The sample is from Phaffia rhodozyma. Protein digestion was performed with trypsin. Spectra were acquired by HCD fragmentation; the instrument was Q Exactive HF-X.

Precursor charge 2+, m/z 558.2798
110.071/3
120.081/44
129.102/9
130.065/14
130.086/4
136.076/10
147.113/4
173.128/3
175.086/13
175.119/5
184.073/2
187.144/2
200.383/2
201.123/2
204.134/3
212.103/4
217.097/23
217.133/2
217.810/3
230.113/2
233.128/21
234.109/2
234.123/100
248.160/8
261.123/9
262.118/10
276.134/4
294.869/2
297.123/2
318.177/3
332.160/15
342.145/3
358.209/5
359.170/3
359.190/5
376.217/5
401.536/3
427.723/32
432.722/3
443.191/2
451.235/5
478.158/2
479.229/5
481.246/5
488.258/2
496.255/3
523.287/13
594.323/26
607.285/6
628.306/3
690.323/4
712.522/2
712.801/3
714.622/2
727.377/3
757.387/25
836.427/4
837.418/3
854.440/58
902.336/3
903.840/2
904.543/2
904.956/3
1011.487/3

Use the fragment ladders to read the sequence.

The precursor ion (m/z 558.2798, charge 2+) has a neutral mass of 1114.545 Da.

Reading the y ions from the C-terminus, with water plus a proton (19.018) as the start:
y1 147.113: +128.095 = K
y2 248.160: +101.047 = T
y3 376.217: +128.057 = Q
y4 523.287: +147.070 = F
y5 594.323: +71.036 = A
y6 757.387: +163.064 = Y
y7 854.440: +97.053 = P
The gap from the last y ion to the whole peptide (MH+) is 261.11, which corresponds to a gap consistent with F + N

b-ion ladder, read starting at the N-terminus, from a single proton (1.007):
b2 262.118: +261.111 = a gap consistent with F + N
b3 359.170: +97.052 = P

Putting the steps together: [261.111]PYAFQTK. This is not a full sequence.

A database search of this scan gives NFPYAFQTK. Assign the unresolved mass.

NF weighs 261.111, for the gap of 261.111.
Peptide mass: 1114.545 Da (calculated).

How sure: 99%
Labelled peaks:
y1	147.113
y2	248.160
y3	376.217
y4	523.287
y5	594.323
y6	757.387
y7	854.440
y7^2+	427.723
b2	262.118
b3	359.170
y1-18	129.102
y1-17	130.086
y3-18	358.209
y3-17	359.190
y7-18	836.427
y7-17	837.418
b3-17	342.145
a2	234.123
int. QT-18	212.103
int. QT	230.113
int. PY-28	233.128
int. PY	261.123
int. FQ	276.134
int. PYA	332.160
int. FPYA	479.229
int. PYAFQ	607.285
imm(F)	120.081
imm(Y)	136.076